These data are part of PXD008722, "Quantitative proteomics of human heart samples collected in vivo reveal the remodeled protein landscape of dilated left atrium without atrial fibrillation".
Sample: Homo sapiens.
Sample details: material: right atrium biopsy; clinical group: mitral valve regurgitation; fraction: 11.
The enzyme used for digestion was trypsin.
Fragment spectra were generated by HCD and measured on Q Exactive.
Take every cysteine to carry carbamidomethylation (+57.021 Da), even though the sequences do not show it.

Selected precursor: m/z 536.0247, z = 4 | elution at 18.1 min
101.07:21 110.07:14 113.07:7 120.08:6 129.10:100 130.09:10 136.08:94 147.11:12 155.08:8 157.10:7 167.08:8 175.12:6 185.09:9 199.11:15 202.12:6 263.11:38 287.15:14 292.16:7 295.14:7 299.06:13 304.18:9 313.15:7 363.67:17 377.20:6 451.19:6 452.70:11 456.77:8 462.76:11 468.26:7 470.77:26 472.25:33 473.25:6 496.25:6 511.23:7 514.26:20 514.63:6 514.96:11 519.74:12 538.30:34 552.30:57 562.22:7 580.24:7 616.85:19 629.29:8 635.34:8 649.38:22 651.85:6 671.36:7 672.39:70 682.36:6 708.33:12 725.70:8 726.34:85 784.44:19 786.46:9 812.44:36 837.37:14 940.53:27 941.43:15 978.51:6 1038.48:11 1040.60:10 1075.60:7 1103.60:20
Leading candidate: YKGIRPAPGYPSQPDHTEK
Assignment confidence: confident
Elemental formula: C96H145N27O29 | Protein match: Methionine synthase (MTR, Q99707) | Residues: 1168-1186 | Taxon: Homo sapiens | Observed mass: 2140.070 Da
Annotation:
m/z 101.07: immonium Q
m/z 110.07: immonium H
m/z 129.10: y1-H2O
m/z 130.09: y1-NH3
m/z 136.08: immonium Y
m/z 147.11: y1
m/z 155.08: internal PG
m/z 157.10: internal PS-CO
m/z 167.08: internal PS-H2O
m/z 185.09: internal PS
m/z 292.16: b2
m/z 295.14: internal PSQ-H2O
m/z 313.15: internal PSQ
m/z 363.67: y6++
m/z 377.20: y3
m/z 451.19: internal PDHT
m/z 470.77: b9++
m/z 496.25: y4-H2O
m/z 511.23: y9-NH3++
m/z 514.26: y4
m/z 519.74: y9++
m/z 552.30: b10++
m/z 580.24: internal PDHTE
m/z 629.29: y5
m/z 635.34: b12-H2O++
m/z 708.33: y6-H2O
m/z 726.34: y6
m/z 786.46: b7
m/z 837.37: y7-NH3
m/z 940.53: b9
m/z 941.43: y8
m/z 1038.48: y9
m/z 1075.60: a10
m/z 1103.60: b10